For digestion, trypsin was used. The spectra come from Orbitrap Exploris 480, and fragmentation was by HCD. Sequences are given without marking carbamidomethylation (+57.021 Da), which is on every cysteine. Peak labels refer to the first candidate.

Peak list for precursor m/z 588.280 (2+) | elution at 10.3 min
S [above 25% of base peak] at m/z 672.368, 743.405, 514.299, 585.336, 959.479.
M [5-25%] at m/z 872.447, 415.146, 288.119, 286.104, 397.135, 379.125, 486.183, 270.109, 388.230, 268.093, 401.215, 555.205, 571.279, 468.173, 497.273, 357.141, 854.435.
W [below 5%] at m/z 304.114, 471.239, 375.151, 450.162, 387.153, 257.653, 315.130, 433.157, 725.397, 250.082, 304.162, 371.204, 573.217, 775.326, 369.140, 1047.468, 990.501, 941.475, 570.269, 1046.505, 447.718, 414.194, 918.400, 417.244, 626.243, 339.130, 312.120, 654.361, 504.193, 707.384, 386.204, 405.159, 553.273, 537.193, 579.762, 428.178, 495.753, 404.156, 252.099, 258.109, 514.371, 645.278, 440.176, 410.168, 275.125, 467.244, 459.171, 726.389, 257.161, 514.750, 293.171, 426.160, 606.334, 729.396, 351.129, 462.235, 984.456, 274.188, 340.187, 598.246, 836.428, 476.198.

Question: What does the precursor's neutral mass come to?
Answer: With 1.00728 as the proton mass, (m/z − 1.00728) × 2 = 1174.545 Da.

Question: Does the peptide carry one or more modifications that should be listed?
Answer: Nope.

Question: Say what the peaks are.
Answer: 304.16 (y2+ +ER), 417.24 (y3+ +L), 514.30 (y4+ +P), 585.34 (y5+ +A), 293.17 (y5++), 672.37 (y6+ +S), 743.41 (y7+ +A), 872.45 (y8+ +E), 959.48 (y9+ +S), 1046.51 (y10+ +S), 304.11 (b3+ +ESS), 433.16 (b4+ +E), 504.19 (b5+ +A), 497.27 (y4-NH3+), 654.36 (y6-H2O+), 725.40 (y7-H2O+), 854.44 (y8-H2O+), 941.48 (y9-H2O+), 471.24 (y9-H2O++), 514.75 (y10-H2O++), 286.10 (b3-H2O+), 415.15 (b4-H2O+), 486.18 (b5-H2O+), 573.22 (b6-H2O+), 405.16 (a4+), 476.20 (a5+), 579.76 (parent-NH3++), 270.11 (internal-SEA-H2O), 288.12 (internal-SEA), 340.19 (internal-PLE), 375.15 (internal-SSEA)

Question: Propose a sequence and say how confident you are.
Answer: ESSEASAPLER
P(correct): 99%
Next best: none close

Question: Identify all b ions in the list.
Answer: b3, b4 and b5.

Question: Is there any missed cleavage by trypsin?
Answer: None.